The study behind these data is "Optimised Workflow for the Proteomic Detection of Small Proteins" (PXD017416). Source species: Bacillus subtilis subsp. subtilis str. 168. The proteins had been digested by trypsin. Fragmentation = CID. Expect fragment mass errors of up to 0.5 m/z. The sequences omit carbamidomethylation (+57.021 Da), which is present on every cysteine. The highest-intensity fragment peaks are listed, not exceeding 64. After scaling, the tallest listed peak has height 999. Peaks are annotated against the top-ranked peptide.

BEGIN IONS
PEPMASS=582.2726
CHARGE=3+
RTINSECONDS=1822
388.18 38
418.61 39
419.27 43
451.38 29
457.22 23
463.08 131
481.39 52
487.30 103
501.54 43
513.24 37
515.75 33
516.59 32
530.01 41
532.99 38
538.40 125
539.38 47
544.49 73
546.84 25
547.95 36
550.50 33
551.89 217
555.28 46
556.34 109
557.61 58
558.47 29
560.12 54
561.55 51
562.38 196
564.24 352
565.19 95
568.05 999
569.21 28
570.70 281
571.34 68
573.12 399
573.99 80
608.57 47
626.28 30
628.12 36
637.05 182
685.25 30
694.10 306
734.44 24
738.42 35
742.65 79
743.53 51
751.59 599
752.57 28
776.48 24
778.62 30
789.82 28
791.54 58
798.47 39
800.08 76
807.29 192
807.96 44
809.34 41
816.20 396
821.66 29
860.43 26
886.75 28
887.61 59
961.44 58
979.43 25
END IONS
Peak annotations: [(487.30, "y8++"), (551.89, "y9++"), (637.05, "y11++"), (694.10, "y12++"), (463.08, "y12+++"), (751.59, "y13++"), (816.20, "y14++"), (538.40, "y14-H2O+++"), (807.29, "y14-H2O++ or y14-NH3++")]
Likeliest peptide: (+43.01)-AEDNGIEHRGQFSNK (moderate)
Precursor neutral mass: 1743.796 Da